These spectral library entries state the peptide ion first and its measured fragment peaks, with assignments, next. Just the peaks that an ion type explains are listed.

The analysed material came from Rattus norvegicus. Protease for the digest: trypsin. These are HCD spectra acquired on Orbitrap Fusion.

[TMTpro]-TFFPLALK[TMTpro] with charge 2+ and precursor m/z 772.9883
```text
[1139.71, 0.037] y7
[1094.65, 0.059] b7
[992.65, 0.078] y6
[981.57, 0.205] b6
[910.54, 0.232] b5
[882.54, 0.087] a5
[845.58, 0.662] y5
[797.45, 0.073] b4
[748.53, 0.090] y4
[700.40, 0.785] b3
[682.39, 0.048] b3-H2O
[672.40, 0.516] a3
[635.44, 0.392] y3
[564.40, 0.479] y2
[553.33, 0.722] b2
[535.32, 0.225] b2-H2O
[525.34, 0.237] a2
[451.32, 1.000] y1
[429.25, 0.031] int(FPLA)
[406.26, 0.842] b1
[395.27, 0.060] int(PLAL)
[378.27, 0.118] a1
[305.21, 0.330] intact tag
[282.18, 0.195] int(PLA)
[211.14, 0.099] int(PL)
[183.15, 0.117] int(PL-CO)
[120.08, 0.280] Imm-F
```
Match confidence: very high

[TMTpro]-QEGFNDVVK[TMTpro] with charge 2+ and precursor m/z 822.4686
```text
[1193.61, 0.114] b8
[1094.54, 0.410] b7
[995.48, 0.868] b6
[880.45, 0.124] b5
[766.41, 0.124] b4
[764.48, 0.145] y4
[738.41, 0.163] a4
[649.46, 0.363] y3
[619.34, 0.215] b3
[562.32, 0.385] b2
[550.39, 0.428] y2
[451.32, 1.000] y1
[433.27, 0.680] b1
[405.28, 0.214] a1
[305.21, 0.624] intact tag
```
Match confidence: very high